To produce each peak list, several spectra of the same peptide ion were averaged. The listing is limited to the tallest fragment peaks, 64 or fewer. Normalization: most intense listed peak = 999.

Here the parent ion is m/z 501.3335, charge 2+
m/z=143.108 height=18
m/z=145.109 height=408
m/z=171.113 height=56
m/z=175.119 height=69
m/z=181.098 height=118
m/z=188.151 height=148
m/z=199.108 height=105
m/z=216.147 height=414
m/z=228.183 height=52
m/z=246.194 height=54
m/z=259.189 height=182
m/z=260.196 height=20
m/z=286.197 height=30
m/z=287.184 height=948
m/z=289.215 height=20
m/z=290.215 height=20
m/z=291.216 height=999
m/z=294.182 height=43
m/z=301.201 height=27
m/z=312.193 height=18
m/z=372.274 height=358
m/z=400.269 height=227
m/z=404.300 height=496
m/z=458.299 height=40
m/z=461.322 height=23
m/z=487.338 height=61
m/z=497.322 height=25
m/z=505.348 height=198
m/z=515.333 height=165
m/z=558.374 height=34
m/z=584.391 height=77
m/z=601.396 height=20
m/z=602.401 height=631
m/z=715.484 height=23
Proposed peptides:
* [iTRAQ4plex]-AAIPTIK[iTRAQ4plex] (99%)
Chemical formula: C41[13C]6H84N10[15N]2O11; Calculated mass: 1000.6525 Da; Cleavages seen: 6 of 6
Peak labels: 291.216 -> y1, 404.300 -> y2, 505.348 -> y3, 602.401 -> y4, 715.484 -> y5, 216.147 -> b1, 287.184 -> b2, 400.269 -> b3, 497.322 -> b4, 487.338 -> y3-H2O, 584.391 -> y4-H2O, 188.151 -> a1, 259.189 -> a2, 372.274 -> a3, 171.113 -> internal-PT-CO, 181.098 -> internal-PT-H2O, 199.108 -> internal-PT, 294.182 -> internal-IPT-H2O, 312.193 -> internal-IPT, 145.109 -> cleaved tag, 260.196 -> a2 M+1

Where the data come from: This one is from Arabidopsis thaliana. Peptide fragmentation: HCD.